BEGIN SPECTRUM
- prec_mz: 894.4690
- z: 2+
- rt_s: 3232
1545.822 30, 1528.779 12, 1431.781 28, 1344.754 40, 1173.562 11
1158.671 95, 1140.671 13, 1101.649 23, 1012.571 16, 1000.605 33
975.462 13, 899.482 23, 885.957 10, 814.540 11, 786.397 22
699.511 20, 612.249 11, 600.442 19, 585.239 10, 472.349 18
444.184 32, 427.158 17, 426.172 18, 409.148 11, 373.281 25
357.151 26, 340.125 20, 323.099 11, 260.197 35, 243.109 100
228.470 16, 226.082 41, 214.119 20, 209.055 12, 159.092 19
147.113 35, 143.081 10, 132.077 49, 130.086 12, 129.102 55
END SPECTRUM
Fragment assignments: 129.102 = y1-H2O, 130.086 = y1-NH3, 147.113 = y1, 159.092 = W immonium, 226.082 = b2-NH3, 243.109 = b2, 260.197 = y2, 340.125 = b3-NH3, 357.151 = b3, 373.281 = y3, 426.172 = b4-H2O, 427.158 = b4-NH3, 444.184 = b4, 472.349 = y4, 600.442 = y5, 612.249 = b5-H2O, 699.511 = y6, 814.540 = y7, 885.957 = precursor-NH3 2+, 1000.605 = y9, 1101.649 = y10, 1140.671 = y11-H2O, 1158.671 = y11, 1344.754 = y12, 1431.781 = y13, 1545.822 = y14
Shortlist:
- NQNSWGTGEDVKVILK [0.99]
Formula: C78H126N22O26; Explained intensity: 77%; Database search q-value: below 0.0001; Source protein: Lamin-B1 (LMNB1, P20700); Precursor neutral mass: 1786.923 Da

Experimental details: The sample derives from Homo sapiens. Recorded for this sample: strain: HEK-293T; material: nuclear extract; extract: mNeonGreen-Trap immunoprecipitation. The protein sample was treated with trypsin for digestion. Acquisition: HCD on Orbitrap Exploris 480.